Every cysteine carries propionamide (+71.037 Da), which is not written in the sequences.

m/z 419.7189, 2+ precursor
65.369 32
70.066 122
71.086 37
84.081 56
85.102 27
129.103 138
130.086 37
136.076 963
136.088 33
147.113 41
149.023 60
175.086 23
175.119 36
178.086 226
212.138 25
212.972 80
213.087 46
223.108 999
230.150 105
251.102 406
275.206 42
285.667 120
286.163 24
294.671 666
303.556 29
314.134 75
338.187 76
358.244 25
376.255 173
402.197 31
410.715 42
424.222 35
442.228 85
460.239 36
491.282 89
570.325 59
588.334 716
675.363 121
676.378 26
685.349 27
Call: YSPDTKK
Confidence in the match: firm
Monoisotopic mass: 837.4232 Da | Matched intensity: 87% | Bond coverage: 6 of 6 | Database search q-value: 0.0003 | Protein's organism: Bos taurus | Precursor neutral mass: 837.423 Da | Residues the ladder does not order: none
Peaks accounted for: immonium P 70.066, immonium K-NH3 84.081, y1-H2O 129.103, y1-NH3 130.086, immonium Y 136.076, y1 147.113, int. TK-H2O 212.138, int. PD 213.087, a2 223.108, int. TK 230.150, b2 251.102, y2 275.206, y5-H2O²⁺ 285.667, y5²⁺ 294.671, int. PDT 314.134, y6²⁺ 338.187, y3-H2O 358.244, y3 376.255, precursor-H2O²⁺ 410.715, int. PDTK 442.228, y4 491.282, y5-H2O 570.325, y5 588.334, y6 675.363

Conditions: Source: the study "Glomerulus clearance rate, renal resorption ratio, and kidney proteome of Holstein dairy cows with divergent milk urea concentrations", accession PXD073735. Material from Bos taurus was analysed. Experimental condition: strain: German Holstein; material: kidney cortex and medulla; medium: total mixed ration, 15% crude protein. Proteolytic enzyme: trypsin. Analysis was carried out on Q Exactive HF.